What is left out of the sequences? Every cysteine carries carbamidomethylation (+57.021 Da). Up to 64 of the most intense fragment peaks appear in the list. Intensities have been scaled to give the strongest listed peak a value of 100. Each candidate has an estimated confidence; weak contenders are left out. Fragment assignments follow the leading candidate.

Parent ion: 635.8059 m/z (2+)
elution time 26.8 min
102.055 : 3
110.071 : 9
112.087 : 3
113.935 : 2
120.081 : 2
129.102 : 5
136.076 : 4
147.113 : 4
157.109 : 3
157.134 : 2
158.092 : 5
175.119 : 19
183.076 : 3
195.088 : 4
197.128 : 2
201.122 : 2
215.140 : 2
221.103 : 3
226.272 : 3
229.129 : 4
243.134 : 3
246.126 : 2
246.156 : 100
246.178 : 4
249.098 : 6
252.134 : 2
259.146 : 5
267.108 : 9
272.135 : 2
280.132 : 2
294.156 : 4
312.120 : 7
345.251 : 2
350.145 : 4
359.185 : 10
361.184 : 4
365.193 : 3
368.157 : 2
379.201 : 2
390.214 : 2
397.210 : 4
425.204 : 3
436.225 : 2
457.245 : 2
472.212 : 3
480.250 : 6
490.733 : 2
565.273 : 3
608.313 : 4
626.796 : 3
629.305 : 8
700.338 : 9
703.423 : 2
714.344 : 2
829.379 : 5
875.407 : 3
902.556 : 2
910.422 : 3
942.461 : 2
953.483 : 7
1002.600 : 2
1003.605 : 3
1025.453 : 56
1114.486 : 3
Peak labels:
175.119,y1
246.156,y2
361.184,y3
359.185,y6(2+)
480.250,y8(2+)
183.076,b2
312.120,b3
425.204,b4
910.422,b8
1025.453,b9
157.109,y1-18
158.092,y1-17
229.129,y2-17
629.305,y5-17
700.338,y6-17
829.379,y7-17
942.461,y8-17
397.210,a4
626.796,precursor-18(2+)
215.140,int. EL-28
243.134,int. EL
272.135,int. RD
472.212,int. AERD
102.055,E immonium
112.087,R-17 immonium
Best hit: [Gln->pyro-Glu]-QAELEAERDAR, secure
Modifications: cyclisation to pyroglutamate on the N-terminus | Chemical formula: C51H83N17O21 | Calculated monoisotopic mass: 1269.5949 Da | Error: +1.8 ppm | Explained intensity: 67% | Cleavages seen: 7 of 10 | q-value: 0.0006 | Measured neutral mass: 1269.597 Da

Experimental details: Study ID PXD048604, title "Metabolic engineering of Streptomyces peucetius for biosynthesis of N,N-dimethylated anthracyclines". The origin of the sample is Streptomyces peucetius subsp. caesius. Proteins were proteolysed with trypsin. Fragmentation: HCD; instrument: Q Exactive HF.